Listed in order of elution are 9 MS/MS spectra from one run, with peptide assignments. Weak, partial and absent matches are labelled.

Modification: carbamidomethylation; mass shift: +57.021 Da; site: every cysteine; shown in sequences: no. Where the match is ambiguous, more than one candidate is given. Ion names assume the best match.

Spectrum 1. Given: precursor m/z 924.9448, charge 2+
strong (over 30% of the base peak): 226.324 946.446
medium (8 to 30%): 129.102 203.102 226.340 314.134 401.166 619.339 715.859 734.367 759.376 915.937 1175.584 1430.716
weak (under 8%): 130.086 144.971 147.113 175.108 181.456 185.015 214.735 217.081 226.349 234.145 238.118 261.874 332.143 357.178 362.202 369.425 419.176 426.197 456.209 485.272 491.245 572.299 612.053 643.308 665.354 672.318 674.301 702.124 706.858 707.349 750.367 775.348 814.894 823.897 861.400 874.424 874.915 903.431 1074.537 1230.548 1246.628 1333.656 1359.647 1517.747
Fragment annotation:
y1+ +K	147.113
y2+ +S	234.145
y3+ +Q	362.202
y4+ +E	491.245
y5+ +K	619.339
y6+ +D	734.367
y8+ +PD	946.446
y9+ +K	1074.537
y10+ +T	1175.584
y11+ +A	1246.628
y12+ +S	1333.656
y13+ +P	1430.716
y13++	715.859
y14+ +S	1517.747
y14++	759.376
y15++ +E	823.897
y16++ +T	874.424
b2+ +TT	203.102
b3+ +E	332.143
b4+ +S	419.176
b7+ +PSA	674.301
b8+ +T	775.348
b9+ +K	903.431
b12+ +PDD	1230.548
y1-H2O+	129.102
y1-NH3+	130.086
y13-H2O++	706.858
y13-NH3++	707.349
y14-H2O++	750.367
y15-H2O++	814.894
b3-H2O+	314.134
b4-H2O+	401.166
a2+	175.108
p-H2O++	915.937
internal-ES	217.081
internal-PSAT	357.178
internal-KPDD	456.209
internal-PSATK	485.272
ID: TTESPSATKPDDKEQSK
Certainty: confident, 99%
Precursor mass error: +0.1 ppm | From protein: Microtubule-associated protein 6 (Map6, Q63560) | Protein positions: 587-603 | Residues whose order the peaks leave open: P10-D11

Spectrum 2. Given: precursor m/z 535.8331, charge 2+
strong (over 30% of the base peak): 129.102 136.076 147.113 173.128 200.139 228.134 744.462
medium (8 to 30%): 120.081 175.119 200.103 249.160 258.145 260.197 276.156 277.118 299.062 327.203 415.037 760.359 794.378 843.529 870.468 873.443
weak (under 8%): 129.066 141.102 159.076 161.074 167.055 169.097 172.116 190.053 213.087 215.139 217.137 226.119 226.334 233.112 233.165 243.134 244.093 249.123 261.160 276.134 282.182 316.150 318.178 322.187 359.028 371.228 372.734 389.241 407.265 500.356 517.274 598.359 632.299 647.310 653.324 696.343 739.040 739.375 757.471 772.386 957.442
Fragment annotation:
y1+ +K	147.113
y7+	744.462
y7++	372.734
y8+ +V	843.529
b2+ +NI	228.134
b3+ +V	327.203
y1-H2O+	129.102
a2+	200.139
internal-PAL	282.182
internal-PALTSK	598.359
ID: NIVPALTSKK
Certainty: fairly confident, 90%
Precursor mass error: +2.0 ppm | Residues whose order the peaks leave open: N1-I2, P4-K9
Likely interfering peptide: LYFNSQGNK/2 at m/z 535.77, with y3+ 318.178, y6+ 647.310, y7+ 794.378, y8+ 957.442

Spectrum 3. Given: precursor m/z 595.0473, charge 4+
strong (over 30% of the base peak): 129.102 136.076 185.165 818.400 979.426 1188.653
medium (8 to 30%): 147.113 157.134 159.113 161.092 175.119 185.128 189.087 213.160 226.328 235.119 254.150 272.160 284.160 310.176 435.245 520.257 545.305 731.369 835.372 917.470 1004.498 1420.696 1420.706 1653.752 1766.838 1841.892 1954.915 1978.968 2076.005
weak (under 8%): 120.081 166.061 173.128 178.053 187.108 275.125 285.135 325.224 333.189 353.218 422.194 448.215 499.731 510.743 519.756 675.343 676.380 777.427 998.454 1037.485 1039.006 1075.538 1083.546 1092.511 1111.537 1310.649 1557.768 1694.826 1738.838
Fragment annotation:
y1+ +K	147.113
y2+ +Y	310.176
y12+	1420.706
y13+ +H	1557.768
y14+ +H	1694.826
y15+ +F	1841.892
y16+ +H	1978.968
y17+ +P	2076.005
y17++++	519.756
b2+ +TS	189.087
b17+	1954.915
y1-H2O+	129.102
y7-H2O+	818.400
b3-H2O+	284.160
a2+	161.092
internal-HFH	422.194
Imm-F	120.081
Imm-Y	136.076
ID: TSLPHFHHPETTRPDSNIYK
Certainty: confident, 99%
Precursor mass error: -0.4 ppm | Residues whose order the peaks leave open: T1-S2, P9-N17
Likely interfering peptide: LASVSADAEVAR/2 at m/z 594.81, with y1+ 175.119, b2+ 185.128, b3+ 272.160, y5+ 545.305, y7+ 731.369, y9+ 917.470, y10+ 1004.498, y11+ 1075.538

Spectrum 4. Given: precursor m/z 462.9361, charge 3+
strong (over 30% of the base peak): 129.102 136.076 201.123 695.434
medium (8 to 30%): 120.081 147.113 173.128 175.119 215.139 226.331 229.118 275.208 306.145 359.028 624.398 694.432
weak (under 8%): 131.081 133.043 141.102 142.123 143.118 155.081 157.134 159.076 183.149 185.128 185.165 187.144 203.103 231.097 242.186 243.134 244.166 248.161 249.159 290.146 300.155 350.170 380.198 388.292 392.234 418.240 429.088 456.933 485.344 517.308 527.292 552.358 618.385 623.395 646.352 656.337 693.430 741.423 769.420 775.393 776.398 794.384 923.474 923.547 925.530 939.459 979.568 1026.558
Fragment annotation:
y1+ +K	147.113
y2+ +T	248.161
y5+ +KEL	618.385
b2+ +EL	243.134
b5+ +REQ	656.337
b6+ +L	769.420
b8+ +KE	1026.558
y1-H2O+	129.102
a2+	215.139
a6+	741.423
p-H2O+++	456.933
ID: ELREQLKELTK
Certainty: fairly confident, 90%
Precursor mass error: -1.0 ppm | From protein: 26S proteasome regulatory subunit 10B (Psmc6, A6KDZ6) | Protein positions: 42-52 | Residues whose order the peaks leave open: E1-L2, R3-Q5, K7-E8
Likely interfering peptide: LTGIKHELQANCYEEVKDR/5 at m/z 461.43, with y1+ 175.119, y2+ 290.146, y3+ 418.240, y4+ 517.308, y5+ 646.352, y6+ 775.393

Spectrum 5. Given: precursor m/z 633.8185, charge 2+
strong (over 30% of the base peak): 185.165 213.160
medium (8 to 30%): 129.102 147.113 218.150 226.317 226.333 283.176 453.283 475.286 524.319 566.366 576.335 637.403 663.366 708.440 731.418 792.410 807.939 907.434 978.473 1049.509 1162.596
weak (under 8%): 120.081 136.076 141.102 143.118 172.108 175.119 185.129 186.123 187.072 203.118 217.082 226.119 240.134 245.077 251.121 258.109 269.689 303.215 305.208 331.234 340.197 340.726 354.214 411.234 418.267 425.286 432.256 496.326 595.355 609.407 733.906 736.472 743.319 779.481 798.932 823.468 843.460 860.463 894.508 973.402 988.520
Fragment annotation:
y1+ +R	175.119
y2+ +K	303.215
y3+ +E	432.256
y5+ +WL	731.418
y6+ +E	860.463
y7+ +Q	988.520
a2+	251.121
Imm-F	120.081
ID: FMQEWLEKR
Certainty: fairly confident, 90%
Precursor mass error: -0.2 ppm | From protein: acylphosphatase (Acyp1, A0A0G2K899) | Protein positions: 176-184 | Residues whose order the peaks leave open: F1-M2, W5-L6

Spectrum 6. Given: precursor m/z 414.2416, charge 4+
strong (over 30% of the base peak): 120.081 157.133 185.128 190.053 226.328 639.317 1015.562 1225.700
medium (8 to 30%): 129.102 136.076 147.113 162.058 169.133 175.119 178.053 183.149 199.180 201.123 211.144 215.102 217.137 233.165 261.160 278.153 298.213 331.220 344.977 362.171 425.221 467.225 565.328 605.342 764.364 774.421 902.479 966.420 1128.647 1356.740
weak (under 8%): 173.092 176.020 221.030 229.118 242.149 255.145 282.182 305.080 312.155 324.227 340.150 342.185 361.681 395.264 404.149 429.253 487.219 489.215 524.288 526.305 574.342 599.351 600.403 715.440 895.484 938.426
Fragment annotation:
y1+ +R	175.119
y2+ +R	331.220
y4+ +KD	574.342
y6+ +AE	774.421
y7+ +Q	902.479
y8+ +L	1015.562
y9+ +L	1128.647
y10+ +P	1225.700
y11+ +M	1356.740
b2+ +IA	185.128
b3+ +L	298.213
b4+ +M	429.253
b5+ +P	526.305
a2+	157.133
internal-PLL	324.227
internal-LMP	342.185
ID: IALMPLLQAEKDRR
Certainty: confident, 99%
Precursor mass error: -1.4 ppm | Residues whose order the peaks leave open: I1-A2, A9-E10, K11-D12

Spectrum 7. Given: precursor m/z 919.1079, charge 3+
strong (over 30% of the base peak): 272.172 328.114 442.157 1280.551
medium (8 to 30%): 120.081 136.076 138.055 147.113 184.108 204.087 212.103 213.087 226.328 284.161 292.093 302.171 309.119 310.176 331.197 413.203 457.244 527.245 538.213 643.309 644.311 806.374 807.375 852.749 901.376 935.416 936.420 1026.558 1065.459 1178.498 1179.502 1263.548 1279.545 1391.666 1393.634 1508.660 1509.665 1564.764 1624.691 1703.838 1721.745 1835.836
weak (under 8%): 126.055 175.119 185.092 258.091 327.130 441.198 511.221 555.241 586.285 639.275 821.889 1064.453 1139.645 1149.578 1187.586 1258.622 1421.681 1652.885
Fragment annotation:
y1+ +K	147.113
y3+ +PS	331.197
y9+	1026.558
y10+ +I	1139.645
y15+	1652.885
y22++	1149.578
ID: EAPCGSGDVETPLSTDIPERDVVPSK
Certainty: tentative, 60%
Competing matches: something unlisted [tentative, 40%]

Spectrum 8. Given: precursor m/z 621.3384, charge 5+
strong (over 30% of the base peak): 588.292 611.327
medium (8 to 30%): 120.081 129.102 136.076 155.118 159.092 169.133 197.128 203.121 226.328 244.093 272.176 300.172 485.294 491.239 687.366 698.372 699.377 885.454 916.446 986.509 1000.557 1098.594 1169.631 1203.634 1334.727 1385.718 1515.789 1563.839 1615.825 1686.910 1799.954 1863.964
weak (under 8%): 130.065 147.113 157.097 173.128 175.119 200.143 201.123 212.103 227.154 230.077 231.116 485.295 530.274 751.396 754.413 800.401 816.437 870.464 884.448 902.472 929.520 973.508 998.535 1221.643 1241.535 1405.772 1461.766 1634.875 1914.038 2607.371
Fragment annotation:
y1+ +R	175.119
y2+ +P	272.176
y4+ +GR	485.294
y11+	1221.643
y11++	611.327
y12+ +L	1334.727
y13+ +A	1405.772
y15+ +GT	1563.839
y16+ +A	1634.875
y25+	2607.371
b2+ +WL	300.172
b12++	699.377
y11-H2O+	1203.634
Imm-Y	136.076
Imm-W	159.092
ID: WLPVSLRPVYADAAGTALPAARPEDGRPR
Certainty: fairly confident, 90%
Precursor mass error: +1.1 ppm | Residues whose order the peaks leave open: W1-L2, P3-V4, S5-D12, G15-T16, P19-D25, G26-R27
Likely interfering peptide: VMDNLNLPKPHQIDIAVPANMR/4 at m/z 622.33, with b2+ 231.116, y4+ 491.239, y5+ 588.292, b7+ 800.401, y9+ 986.509, y13+ 1461.766, b14+ 1615.825, y15+ 1686.910, b16+ 1799.954, y17+ 1914.038

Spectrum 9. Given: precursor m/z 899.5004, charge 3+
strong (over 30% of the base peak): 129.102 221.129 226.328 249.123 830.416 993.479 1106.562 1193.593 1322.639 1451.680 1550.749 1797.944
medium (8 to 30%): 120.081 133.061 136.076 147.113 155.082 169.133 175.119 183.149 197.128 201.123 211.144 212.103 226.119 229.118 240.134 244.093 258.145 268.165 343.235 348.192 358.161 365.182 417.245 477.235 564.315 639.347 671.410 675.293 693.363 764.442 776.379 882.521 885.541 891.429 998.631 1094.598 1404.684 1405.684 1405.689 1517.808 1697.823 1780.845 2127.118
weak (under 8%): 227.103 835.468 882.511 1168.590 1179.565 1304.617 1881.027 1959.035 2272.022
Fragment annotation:
y1+ +K	147.113
y7+	671.410
y9+ +TL	885.541
y10+ +I	998.631
b2+ +LS	201.123
b3+ +G	258.145
y1-H2O+	129.102
b3-H2O+	240.134
ID: LSGIVNDQTNSKDGVAVITLPLGGSIK
Certainty: tentative, 60%
Competing matches: something unlisted [tentative, 40%]

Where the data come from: Sample origin: Rattus norvegicus. The study asks how androgen deprivation by orchiectomy changes the visual cortex proteome of male Brown Norway rats. It also tests whether brain-targeted estradiol delivery from DHED prodrug eye drops reverses these changes. The discovery comparison is intact (naive) versus orchiectomized rats, n=5 each; a second set compares orchiectomized rats given DHED or vehicle eye drops for 21 days. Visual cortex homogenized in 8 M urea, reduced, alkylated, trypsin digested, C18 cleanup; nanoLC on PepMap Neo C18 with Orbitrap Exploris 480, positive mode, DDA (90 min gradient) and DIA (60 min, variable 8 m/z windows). Sample conditions: strain: Brown Norway; material: visual cortex; treatment: orchiectomy. Cleaved with trypsin. The measurements were made on Orbitrap Exploris 480.